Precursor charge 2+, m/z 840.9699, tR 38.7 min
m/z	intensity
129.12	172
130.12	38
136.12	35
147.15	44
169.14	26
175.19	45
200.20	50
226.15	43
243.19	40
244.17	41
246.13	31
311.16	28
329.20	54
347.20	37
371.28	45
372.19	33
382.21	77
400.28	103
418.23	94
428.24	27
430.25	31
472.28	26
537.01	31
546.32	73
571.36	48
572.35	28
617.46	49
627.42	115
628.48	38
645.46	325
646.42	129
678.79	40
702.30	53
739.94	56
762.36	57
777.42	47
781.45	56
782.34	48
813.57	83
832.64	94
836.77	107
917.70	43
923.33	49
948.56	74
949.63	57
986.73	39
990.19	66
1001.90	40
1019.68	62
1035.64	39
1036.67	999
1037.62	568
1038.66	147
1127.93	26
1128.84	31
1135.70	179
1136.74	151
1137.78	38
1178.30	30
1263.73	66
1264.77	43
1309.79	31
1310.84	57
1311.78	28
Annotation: 1036.67 [y10], 1037.62 [y10 13C], 645.46 [b7], 1135.70 [y11], 1136.74 [y11 13C], 646.42 [b7 13C], 627.42 [b7-H2O], 400.28 [y3-NH3 or b5-H2O], 418.23 [b5], 813.57 [b9], 546.32 [b6], 1263.73 [y12], 1019.68 [y10-NH3], 781.45 [y7], 329.20 [b4-H2O], 617.46 [a7], 571.36 [y5], 175.19 [y1], 1264.77 [b14], 347.20 [b4], 246.13 [b3]
Candidate peptides:
1. ASSTAKVPASPLPGLER (99%)
Mods: none | Elemental formula: C73H125N21O24 | Mass error: +2.7 ppm | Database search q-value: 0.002 | Protein: Serine/threonine-protein kinase MARK2 (MARK2, Q7KZI7) | Position in protein: 447-463 | Species: Homo sapiens | Precursor neutral mass: 1679.925 Da

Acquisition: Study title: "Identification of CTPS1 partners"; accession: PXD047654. Sample organism: Homo sapiens. The digestion used trypsin. Spectra were acquired by HCD fragmentation; the instrument was Orbitrap Fusion. MS2 resolution: low (0.5 m/z tolerance).